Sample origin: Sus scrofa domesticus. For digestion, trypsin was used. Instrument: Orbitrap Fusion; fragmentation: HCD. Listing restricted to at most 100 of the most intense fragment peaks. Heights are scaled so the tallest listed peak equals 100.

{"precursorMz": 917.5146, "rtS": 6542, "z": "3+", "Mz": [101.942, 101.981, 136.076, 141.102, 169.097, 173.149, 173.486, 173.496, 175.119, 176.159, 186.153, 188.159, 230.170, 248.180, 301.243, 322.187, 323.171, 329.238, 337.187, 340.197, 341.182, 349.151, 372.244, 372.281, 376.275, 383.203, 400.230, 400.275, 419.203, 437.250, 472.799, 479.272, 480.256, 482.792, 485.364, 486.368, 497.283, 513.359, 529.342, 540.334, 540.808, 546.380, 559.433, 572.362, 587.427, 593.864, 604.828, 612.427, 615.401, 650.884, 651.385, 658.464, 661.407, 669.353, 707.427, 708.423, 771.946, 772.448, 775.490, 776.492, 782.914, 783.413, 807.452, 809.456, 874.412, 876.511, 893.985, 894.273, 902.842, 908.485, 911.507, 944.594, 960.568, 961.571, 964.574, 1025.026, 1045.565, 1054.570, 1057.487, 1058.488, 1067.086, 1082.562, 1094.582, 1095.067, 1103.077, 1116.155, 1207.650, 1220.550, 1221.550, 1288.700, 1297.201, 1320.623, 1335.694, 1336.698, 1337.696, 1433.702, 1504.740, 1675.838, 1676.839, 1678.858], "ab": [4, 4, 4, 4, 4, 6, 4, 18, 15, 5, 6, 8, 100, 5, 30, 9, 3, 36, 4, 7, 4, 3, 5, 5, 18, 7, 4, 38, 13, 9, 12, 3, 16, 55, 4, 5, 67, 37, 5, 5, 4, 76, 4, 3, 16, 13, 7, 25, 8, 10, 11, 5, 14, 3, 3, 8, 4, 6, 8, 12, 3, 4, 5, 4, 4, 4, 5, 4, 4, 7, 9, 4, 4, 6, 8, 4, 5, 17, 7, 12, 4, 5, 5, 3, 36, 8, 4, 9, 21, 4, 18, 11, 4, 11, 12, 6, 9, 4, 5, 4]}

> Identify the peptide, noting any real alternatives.
(tmt)-K(tmt)AGTQIENIEEDFRDGLK(tmt)
Estimated confidence: confident, 99%

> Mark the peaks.
whole tag (230.170), y1 (376.275), internal DFR (419.203), b5^2+ (472.799), y6^2+ (482.792), b6^2+ (529.342), y3 (546.380), a1 (559.433), b1 (587.427), b7^2+ (593.864), y8^2+ (604.828), b8^2+ (650.884), b8^2+ M+1 (651.385), b2 (658.464), y4 (661.407), y9^2+ (669.353), b9^2+ (707.427), b10^2+ (771.946), b10^2+ M+1 (772.448), y11^2+ (782.914), y11^2+ M+1 (783.413), b12^2+ (893.985), precursor-H2O^3+ (911.507), b5 (944.594), y6 (964.574), b14^2+ (1045.565), y17^2+ (1082.562), b15^2+ (1103.077), y9 (1337.696), y12-H2O (1675.838), y12-NH3 (1676.839)
Looks chimeric with: (tmt)-VALVYGQMNEPPGAR (2+, m/z 915.99): y1 (175.119), y4 (400.230), b2 (400.275), y5 (497.283), b3 (513.359), b4 (612.427), b5 (775.490), b7 (960.568)